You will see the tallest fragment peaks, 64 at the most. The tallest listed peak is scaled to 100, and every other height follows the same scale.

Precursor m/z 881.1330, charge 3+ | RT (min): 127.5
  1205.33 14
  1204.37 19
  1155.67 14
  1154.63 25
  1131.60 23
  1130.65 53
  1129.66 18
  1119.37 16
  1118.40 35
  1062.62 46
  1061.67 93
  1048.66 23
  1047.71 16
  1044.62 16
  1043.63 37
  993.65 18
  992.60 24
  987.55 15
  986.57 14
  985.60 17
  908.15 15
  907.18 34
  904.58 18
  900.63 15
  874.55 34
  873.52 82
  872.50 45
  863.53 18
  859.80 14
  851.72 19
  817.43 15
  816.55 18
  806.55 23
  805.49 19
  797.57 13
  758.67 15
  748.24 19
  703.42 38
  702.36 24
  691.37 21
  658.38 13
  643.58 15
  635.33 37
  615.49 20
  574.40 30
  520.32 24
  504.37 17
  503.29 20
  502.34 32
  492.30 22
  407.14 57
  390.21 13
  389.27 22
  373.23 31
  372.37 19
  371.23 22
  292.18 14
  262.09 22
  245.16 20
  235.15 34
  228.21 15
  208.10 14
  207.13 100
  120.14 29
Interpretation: SFGDIPLVHGMPFISGIGIEALQN(deam)K (0.90)
Formula: C121H189N29O35S; Calculated mass: 2640.3622 Da; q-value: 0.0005; Observed mass: 2640.377 Da
Fragment ions:
120.14,imm F
207.13,a2
235.15,b2
245.16,y2-NH3
262.09,y2
292.18,b3
373.23,y3-NH3
389.27,b4-H2O
390.21,y3
407.14,b4
492.30,a5
502.34,b5-H2O
503.29,y4
520.32,b5
574.40,y5
703.42,y6
816.55,y7
873.52,y8
874.55,y8 M+1
904.58,b18-H2O 2+
907.18,y17 2+
986.57,y9
1043.63,y10
1044.62,y10 M+1
1061.67,y20 2+
1118.40,y21 2+
1130.65,y11
1131.60,y11 M+1
1154.63,b11
1155.67,b11 M+1
1204.37,y23 2+

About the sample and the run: Peptides were generated by digestion with trypsin. Instrument and fragmentation method: Orbitrap Fusion, HCD. Fragments were measured at unit resolution, so match them within 0.5 m/z.